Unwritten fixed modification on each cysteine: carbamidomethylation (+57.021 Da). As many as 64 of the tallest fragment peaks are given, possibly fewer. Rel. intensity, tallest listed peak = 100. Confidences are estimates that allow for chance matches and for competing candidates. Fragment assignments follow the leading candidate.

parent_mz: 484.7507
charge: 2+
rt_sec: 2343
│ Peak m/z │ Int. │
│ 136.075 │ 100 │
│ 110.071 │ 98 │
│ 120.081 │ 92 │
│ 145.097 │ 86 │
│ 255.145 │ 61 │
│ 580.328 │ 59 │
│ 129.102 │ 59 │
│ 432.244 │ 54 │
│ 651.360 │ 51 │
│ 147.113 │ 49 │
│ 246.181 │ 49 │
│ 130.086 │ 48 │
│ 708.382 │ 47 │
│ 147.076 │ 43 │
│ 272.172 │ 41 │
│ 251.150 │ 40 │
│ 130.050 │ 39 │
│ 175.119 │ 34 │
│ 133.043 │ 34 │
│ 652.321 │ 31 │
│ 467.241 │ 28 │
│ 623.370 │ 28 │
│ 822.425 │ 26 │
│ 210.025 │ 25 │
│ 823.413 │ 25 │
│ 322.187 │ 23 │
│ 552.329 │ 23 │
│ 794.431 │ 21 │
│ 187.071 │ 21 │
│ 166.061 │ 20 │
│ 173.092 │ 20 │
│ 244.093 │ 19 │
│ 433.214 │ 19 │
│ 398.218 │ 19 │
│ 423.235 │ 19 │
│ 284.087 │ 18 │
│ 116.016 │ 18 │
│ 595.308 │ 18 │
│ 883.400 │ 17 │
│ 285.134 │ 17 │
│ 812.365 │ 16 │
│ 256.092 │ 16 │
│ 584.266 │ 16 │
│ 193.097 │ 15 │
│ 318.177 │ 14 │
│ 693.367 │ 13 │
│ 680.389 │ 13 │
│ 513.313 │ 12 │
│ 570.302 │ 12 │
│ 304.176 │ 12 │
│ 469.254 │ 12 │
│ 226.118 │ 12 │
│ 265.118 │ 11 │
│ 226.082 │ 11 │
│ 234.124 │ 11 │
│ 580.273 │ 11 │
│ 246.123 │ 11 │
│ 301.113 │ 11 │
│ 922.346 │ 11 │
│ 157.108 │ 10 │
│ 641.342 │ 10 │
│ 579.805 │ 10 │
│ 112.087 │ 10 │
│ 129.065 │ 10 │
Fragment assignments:
112.09,immonium R-17
120.08,immonium F
129.07,y1-18
130.05,y1-17
136.08,immonium Y
147.08,y1
244.09,y2-17
301.11,y3-17
304.18,b2
467.24,b3
552.33,a4
580.33,b4
623.37,a5
651.36,b5
680.39,a6
708.38,b6
794.43,a7
822.43,b7
Sequences that fit: {"RFYLAGNQ": "99%"}
Calculated mass: 967.4876 Da | Error: -0.7 ppm | Share of listed intensity explained: 35% | Cleavages seen: 6 of 7 | Observed mass: 967.487 Da | Termini: one end was not made by the enzyme | Order taken from the database: R1-F2

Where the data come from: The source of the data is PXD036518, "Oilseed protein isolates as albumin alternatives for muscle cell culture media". Conditions of this sample: organism: Glycine max; material: soybean protein isolate; extract: alkaline extraction, acid precipitation, soluble at pH 7.2, ultrafiltration 3 kDa. Digestion of the proteins employed trypsin. These are HCD spectra acquired on Orbitrap Exploris 480.